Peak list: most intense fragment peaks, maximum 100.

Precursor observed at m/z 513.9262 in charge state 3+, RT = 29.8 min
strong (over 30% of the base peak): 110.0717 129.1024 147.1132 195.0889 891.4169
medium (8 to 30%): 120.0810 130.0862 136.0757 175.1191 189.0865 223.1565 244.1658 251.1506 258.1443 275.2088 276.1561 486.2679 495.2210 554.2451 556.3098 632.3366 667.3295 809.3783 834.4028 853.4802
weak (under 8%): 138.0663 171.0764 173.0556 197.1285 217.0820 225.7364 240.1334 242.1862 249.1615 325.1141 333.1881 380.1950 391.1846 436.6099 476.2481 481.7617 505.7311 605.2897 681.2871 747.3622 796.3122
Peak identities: 147.1132 y1+ | 275.2088 y2+ | 251.1506 b2+ | 380.1950 b3+ | 495.2210 b4+ | 681.2871 b6+ | 796.3122 b7+ | 129.1024 y1-H2O+ | 130.0862 y1-NH3+ | 223.1565 a2+ | 110.0717 imm(H)
Matches:
* HIEDEGDQEVLKK [99%]
Modifications: none; Chemical formula: C65H106N18O25; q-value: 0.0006; Protein match: Protein INVOLVED IN DE NOVO 2 (LOC101256002, A0A3Q7GTD8); Protein positions: 436-448; Species: Solanum lycopersicum; Residues whose order the peaks leave open: H1-I2, E5-G6, Q8-L11

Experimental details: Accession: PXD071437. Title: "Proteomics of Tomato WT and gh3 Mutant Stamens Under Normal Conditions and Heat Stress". Sample: Solanum lycopersicum. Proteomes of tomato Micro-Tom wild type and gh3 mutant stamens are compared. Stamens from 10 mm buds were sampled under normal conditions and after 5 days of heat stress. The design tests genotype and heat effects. Sample details: strain: Micro-Tom; material: stamens from 10 mm floral buds. The protease here was trypsin. Measurements were performed with Q Exactive as the instrument.